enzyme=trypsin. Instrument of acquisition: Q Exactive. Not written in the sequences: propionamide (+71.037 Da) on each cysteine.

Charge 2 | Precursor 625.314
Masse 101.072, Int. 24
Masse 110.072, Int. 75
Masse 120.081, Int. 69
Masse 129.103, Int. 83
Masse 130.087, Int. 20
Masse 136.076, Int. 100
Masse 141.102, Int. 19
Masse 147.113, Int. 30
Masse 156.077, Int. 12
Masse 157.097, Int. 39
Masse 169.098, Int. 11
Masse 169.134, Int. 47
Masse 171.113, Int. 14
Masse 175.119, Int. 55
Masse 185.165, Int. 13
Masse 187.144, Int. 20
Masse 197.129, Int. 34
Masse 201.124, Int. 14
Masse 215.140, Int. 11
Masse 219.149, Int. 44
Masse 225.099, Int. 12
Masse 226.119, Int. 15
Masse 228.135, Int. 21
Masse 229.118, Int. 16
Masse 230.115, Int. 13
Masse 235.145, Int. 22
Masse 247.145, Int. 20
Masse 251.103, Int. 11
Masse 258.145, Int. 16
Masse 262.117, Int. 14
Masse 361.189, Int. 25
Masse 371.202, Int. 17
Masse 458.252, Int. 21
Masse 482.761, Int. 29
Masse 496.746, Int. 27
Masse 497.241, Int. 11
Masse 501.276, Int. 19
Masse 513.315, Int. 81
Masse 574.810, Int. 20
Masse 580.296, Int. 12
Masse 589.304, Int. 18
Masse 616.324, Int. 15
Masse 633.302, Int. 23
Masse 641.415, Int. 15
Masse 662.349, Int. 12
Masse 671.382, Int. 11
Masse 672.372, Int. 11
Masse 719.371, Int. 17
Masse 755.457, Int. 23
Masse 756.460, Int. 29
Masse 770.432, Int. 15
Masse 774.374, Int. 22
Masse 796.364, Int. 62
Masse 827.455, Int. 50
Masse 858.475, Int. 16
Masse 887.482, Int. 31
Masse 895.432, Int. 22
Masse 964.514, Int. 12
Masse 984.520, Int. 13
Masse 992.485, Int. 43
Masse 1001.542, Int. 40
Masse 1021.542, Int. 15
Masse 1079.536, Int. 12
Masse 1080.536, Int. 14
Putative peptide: GVTPVYFDSHK [very strong, 99%]
Modified residues: none | Intensity explained: 37% | Order not shown by the fragments: G1-V2, F7-D8, S9-H10
Assignments: 110.072 is H immonium, 120.081 is F immonium, 129.103 is a2, 130.087 is y1-NH3, 136.076 is Y immonium, 147.113 is y1, 157.097 is b2, 258.145 is b3, 371.202 is y3, 496.746 is y8^2+, 633.302 is y5, 796.364 is y6, 895.432 is y7, 992.485 is y8